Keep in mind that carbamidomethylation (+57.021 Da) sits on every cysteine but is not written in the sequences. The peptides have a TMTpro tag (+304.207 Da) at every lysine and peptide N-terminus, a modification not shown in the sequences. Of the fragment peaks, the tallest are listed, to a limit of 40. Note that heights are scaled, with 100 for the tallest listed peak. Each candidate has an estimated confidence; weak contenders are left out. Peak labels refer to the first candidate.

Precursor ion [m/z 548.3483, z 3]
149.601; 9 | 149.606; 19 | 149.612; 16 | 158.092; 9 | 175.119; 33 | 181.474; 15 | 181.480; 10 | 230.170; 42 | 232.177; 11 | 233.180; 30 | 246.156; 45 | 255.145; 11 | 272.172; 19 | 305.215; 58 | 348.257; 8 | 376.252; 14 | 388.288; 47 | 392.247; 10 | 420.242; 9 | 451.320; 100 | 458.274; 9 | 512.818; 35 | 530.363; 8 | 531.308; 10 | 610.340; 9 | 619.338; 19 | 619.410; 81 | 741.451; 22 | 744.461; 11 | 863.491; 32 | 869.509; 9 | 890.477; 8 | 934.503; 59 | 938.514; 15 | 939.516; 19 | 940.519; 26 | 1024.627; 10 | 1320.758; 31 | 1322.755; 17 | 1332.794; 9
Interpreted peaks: 451.320 y1 +K, 619.410 y3 +PA, 376.252 b1 +A, 1024.627 b4 +KTD, 512.818 b4^2, 348.257 a1, 305.215 cleaved tag
Best hit: AKTDPAK 0.70; else none of these 0.30
Neutral mass: 1642.023 Da

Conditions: Species listed for the study: Homo sapiens and Mus musculus. Conditions of this sample: run type: fraction series; material: hippocampus; tmt channels: wild type and Crbn knockout mice (4 each); fraction: 14. Proteins were subjected to digestion with trypsin. Spectra were acquired by HCD fragmentation; the instrument was Orbitrap Eclipse.